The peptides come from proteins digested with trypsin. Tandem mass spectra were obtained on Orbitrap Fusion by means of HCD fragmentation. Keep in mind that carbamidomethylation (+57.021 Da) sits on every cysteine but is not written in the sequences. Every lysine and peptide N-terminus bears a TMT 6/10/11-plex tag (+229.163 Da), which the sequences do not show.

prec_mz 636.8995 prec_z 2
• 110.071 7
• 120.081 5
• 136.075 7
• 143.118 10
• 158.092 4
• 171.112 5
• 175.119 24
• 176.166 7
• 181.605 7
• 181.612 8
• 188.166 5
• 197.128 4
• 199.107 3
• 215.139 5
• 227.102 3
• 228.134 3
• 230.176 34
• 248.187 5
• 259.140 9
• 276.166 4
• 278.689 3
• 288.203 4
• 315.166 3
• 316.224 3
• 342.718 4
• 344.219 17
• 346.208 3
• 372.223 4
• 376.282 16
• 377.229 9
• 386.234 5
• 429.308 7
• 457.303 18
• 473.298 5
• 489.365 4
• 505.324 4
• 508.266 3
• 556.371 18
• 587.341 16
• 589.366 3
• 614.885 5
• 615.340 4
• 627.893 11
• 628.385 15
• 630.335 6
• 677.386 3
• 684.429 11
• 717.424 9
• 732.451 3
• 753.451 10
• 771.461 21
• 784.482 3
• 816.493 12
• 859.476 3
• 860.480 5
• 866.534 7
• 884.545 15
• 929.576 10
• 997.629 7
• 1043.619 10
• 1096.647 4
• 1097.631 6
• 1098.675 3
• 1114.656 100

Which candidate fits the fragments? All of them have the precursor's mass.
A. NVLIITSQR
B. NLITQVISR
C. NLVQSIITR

Option: C; peptide: NLVQSIITR.

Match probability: 99%
Peak assignments: y1 (175.119) | y2 (276.166) | y5 (589.366) | y6 (717.424) | y7 (816.493) | y8 (929.576) | b1 (344.219) | b2 (457.303) | b3 (556.371) | b4 (684.429) | b5 (771.461) | b6 (884.545) | b7 (997.629) | b8 (1098.675) | y1-NH3 (158.092) | y2-NH3 (259.140) | y3-NH3 (372.223) | b5-H2O (753.451) | b6-H2O (866.534) | a1 (316.224) | a2 (429.308) | p-H2O^2+ (627.893) | p-NH3^2+ (628.385) | internal IT-H2O (197.128) | internal IT (215.139) | internal VQ (228.134) | internal VQS (315.166)